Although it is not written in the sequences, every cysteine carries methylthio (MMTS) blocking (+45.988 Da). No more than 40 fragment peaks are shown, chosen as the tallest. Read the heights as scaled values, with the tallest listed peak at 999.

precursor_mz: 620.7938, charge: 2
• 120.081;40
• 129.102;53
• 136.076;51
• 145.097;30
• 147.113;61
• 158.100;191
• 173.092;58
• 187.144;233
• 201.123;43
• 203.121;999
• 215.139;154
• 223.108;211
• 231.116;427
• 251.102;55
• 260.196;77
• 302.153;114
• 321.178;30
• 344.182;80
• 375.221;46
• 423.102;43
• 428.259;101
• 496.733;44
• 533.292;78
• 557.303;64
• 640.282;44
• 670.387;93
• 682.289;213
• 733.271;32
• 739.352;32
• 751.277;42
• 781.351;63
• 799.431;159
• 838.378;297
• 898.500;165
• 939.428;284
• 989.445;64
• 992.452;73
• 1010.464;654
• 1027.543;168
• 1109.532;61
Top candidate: MVATGVCGTDIK (confident)
Chemical formula: C50H89N13O17S3 | Monoisotopic mass: 1239.5662 Da | Precursor mass error: +5.6 ppm | Matched intensity: 64% | Cleavages seen: 10 of 11 | Protein: Alcohol dehydrogenase 6 (Adh6, Q5XI95) | Position in protein: 41-52 | Protein's organism: Rattus norvegicus | Measured neutral mass: 1239.573 Da
Fragment matches: {"129.102": "y1-H2O", "145.097": "internal AT-CO", "147.113": "y1", "173.092": "internal AT", "203.121": "a2", "231.116": "b2", "260.196": "y2", "302.153": "b3", "375.221": "y3", "423.102": "internal CGTD", "496.733": "y10-H2O(2+)", "533.292": "y5", "682.289": "y6", "781.351": "y7", "838.378": "y8", "939.428": "y9", "992.452": "y10-H2O", "1010.464": "y10", "1109.532": "y11"}
Apparently also in the isolation window: TLEVEIEPGVR/2 at m/z 621.34, with b2 215.139, b3 344.182, y4 428.259, y5 557.303, y6 670.387, y7 799.431, y8 898.500, y9 1027.543

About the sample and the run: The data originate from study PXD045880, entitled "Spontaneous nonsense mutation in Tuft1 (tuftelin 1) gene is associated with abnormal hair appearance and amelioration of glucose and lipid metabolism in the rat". The sample analysed here came from Rattus norvegicus. Sample details: strain: BXH6 recombinant inbred; material: liver; genotype: Tuft1 nonsense mutant. The peptides result from digestion with trypsin. MS instrument: Orbitrap Exploris 480 | fragmentation: HCD.